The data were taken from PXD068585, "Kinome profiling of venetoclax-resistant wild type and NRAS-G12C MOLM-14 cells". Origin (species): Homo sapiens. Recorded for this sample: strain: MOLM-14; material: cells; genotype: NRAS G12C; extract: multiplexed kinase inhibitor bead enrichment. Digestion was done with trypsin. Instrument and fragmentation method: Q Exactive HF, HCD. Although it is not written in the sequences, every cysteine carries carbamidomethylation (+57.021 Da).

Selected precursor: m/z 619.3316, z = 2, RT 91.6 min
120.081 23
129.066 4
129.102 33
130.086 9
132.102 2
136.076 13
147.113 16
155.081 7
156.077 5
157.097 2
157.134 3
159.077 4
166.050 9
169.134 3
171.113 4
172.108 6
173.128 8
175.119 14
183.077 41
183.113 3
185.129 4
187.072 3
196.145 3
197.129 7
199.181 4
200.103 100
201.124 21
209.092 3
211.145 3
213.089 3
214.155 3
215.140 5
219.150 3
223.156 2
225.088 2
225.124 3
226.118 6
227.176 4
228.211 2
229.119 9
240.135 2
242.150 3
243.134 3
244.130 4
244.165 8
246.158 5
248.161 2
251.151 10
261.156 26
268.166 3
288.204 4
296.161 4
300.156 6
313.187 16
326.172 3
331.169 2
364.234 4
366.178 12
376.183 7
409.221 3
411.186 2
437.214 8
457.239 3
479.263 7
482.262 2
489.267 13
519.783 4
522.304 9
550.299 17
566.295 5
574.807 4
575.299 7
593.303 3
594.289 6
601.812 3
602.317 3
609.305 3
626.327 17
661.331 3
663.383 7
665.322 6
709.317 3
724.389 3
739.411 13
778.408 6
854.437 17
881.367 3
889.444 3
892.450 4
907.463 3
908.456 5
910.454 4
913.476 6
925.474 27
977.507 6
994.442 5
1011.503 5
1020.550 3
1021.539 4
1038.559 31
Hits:
1. AQLADLHLDNK, probability 99%
Modified residues: none | Monoisotopic mass: 1236.6463 Da | Precursor error: +1.9 ppm | Intensity explained: 64% | Bond coverage: 9 of 10 | From protein: Ketosamine-3-kinase (FN3KRP, Q9HA64) | Peptide ends: one end was not made by the enzyme | Residues whose order the peaks leave open: A1-Q2
Identified fragments:
147.113  y1
261.156  y2
376.183  y3
489.267  y4
626.327  y5
739.411  y6
854.437  y7
925.474  y8
1038.559  y9
519.783  y9 2+
200.103  b2
313.187  b3
977.507  b9
129.102  y1-H2O
130.086  y1-NH3
244.130  y2-NH3
609.305  y5-NH3
907.463  y8-H2O
908.456  y8-NH3
1020.550  y9-H2O
1021.539  y9-NH3
574.807  y10-H2O 2+
575.299  y10-NH3 2+
183.077  b2-NH3
296.161  b3-NH3
172.108  a2
157.134  internal LA-CO
159.077  internal AD-CO
185.129  internal LA
187.072  internal AD
201.124  internal DL-CO
214.155  internal QL-CO
223.156  internal LH-CO
229.119  internal DL
242.150  internal QL
251.151  internal LH
300.156  internal LAD
364.234  internal LHL
366.178  internal DLH
437.214  internal ADLH
479.263  internal DLHL